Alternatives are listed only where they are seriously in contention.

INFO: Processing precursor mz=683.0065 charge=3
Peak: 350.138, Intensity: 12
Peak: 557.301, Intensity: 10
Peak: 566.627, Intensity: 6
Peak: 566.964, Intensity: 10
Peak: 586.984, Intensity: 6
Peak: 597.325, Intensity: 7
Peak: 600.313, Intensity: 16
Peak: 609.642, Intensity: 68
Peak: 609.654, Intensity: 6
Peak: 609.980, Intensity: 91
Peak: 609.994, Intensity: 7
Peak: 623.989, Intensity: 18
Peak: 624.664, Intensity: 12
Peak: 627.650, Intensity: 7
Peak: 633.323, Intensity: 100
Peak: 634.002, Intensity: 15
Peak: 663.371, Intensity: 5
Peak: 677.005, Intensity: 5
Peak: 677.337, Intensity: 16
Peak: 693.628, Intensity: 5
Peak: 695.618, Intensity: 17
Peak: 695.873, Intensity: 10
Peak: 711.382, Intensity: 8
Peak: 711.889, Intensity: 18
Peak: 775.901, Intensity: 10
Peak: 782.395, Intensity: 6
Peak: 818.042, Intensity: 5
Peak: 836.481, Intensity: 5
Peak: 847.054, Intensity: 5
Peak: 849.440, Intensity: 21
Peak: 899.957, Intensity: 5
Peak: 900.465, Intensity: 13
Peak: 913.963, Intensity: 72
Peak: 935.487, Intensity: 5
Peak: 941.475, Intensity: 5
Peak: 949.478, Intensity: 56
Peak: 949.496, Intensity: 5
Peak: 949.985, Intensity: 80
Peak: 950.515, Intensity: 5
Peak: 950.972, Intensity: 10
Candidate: (-17.03)-QIRQGNTKQRIDEFEAM [good, 90%]
Mods: cyclisation to pyroglutamate on the N-terminus | Precursor mass error: +1.2 ppm | Cleavages seen: 6 of 16 | Order not shown by the fragments: Q1-R10, I11-D12
Assignments: 350.138 y3, 597.325 b10²⁺, 677.005 parent-H2O³⁺, 677.337 parent-NH3³⁺, 711.382 b12²⁺, 775.901 b13²⁺, 849.440 b14²⁺, 913.963 b15²⁺, 949.478 b16²⁺, 949.985 b16²⁺ 13C

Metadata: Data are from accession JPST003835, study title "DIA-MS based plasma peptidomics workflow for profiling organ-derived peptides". This one is from Mus musculus. Sample conditions: material: kidney; extract: endogenous peptide extract. Was there a digestion step? No, the peptides were measured without protease treatment. Instrument of acquisition: timsTOF HT.